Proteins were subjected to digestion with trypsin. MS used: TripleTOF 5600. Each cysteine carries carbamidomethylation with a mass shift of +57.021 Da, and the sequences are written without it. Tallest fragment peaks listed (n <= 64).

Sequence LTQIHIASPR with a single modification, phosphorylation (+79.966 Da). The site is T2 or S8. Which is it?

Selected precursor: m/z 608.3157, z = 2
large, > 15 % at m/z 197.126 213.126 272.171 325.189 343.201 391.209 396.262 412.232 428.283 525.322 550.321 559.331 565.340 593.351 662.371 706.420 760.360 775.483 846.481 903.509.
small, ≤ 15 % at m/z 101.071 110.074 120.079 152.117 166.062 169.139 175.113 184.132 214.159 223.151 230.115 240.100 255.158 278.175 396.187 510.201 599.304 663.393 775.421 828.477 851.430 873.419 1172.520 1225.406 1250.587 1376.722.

The site turns out to be S8: LTQIHIAS[+79.9663]PR. Checked against b3 at 343.201, b6 at 706.420 and y6 at 760.360: S8 fits, no fit for T2.

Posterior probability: 0.99
Marked peaks:
272.171  y2
510.201  y4
760.360  y6
873.419  y7
343.201  b3
593.351  b5
706.420  b6
412.232  y4-98
525.322  y5-98
662.371  y6-98
903.509  y8-98
197.126  b2-18
325.189  b3-18
846.481  b8-98
559.331  parent-98(2+)
599.304  parent-18(2+)
230.115  internal TQ
101.071  immonium Q
110.074  immonium H